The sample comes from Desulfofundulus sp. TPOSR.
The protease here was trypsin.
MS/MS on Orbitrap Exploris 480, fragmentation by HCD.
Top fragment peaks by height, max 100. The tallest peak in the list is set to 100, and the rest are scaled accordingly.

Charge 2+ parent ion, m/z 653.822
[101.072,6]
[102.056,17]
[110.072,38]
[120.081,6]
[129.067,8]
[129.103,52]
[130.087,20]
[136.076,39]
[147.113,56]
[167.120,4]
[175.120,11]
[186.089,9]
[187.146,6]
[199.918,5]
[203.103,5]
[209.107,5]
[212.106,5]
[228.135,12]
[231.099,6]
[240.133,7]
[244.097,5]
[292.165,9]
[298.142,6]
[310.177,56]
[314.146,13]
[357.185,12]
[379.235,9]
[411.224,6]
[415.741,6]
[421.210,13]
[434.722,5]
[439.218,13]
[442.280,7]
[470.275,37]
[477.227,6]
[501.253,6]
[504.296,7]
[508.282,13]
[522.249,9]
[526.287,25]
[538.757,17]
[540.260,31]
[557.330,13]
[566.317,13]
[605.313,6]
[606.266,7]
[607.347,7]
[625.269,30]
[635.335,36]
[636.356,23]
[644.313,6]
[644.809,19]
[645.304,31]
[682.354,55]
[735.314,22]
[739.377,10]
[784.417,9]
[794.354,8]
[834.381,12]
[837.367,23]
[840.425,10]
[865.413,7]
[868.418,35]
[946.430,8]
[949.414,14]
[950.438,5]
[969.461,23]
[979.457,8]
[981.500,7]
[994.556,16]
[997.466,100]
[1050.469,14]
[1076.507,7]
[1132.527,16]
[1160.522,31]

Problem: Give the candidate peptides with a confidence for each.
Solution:
1. RAEIPDGEEYK, firm

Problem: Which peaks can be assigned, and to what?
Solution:
m/z 102.056: imm(E)
m/z 129.103: y1-H2O
m/z 130.087: y1-NH3
m/z 136.076: imm(Y)
m/z 147.113: y1
m/z 292.165: y2-H2O
m/z 310.177: y2
m/z 357.185: b3
m/z 411.224: internal AEIP
m/z 421.210: y3-H2O
m/z 439.218: y3
m/z 442.280: a4
m/z 470.275: b4
m/z 644.809: parent-H2O++
m/z 645.304: parent-NH3++
m/z 682.354: b6
m/z 739.377: b7
m/z 837.367: y7
m/z 840.425: a8
m/z 868.418: b8
m/z 950.438: y8
m/z 969.461: a9
m/z 979.457: b9-H2O
m/z 997.466: b9
m/z 1132.527: y10-H2O
m/z 1160.522: b10

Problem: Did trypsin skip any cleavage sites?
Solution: The number of missed sites is 1: after R1.

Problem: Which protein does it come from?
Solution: 3-dehydroquinate synthase (aroB, A0A1M6GFB4, Desulfofundulus thermosubterraneus), residues 67 to 77.

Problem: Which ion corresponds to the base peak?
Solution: The peak at m/z 997.466 comes from b9, that is, the first 9 residues (RAEIPDGEE), charge 1+.

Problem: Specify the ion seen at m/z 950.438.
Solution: Ion y8 is the peak at m/z 950.438: the last 8 residues (IPDGEEYK), charge 1+.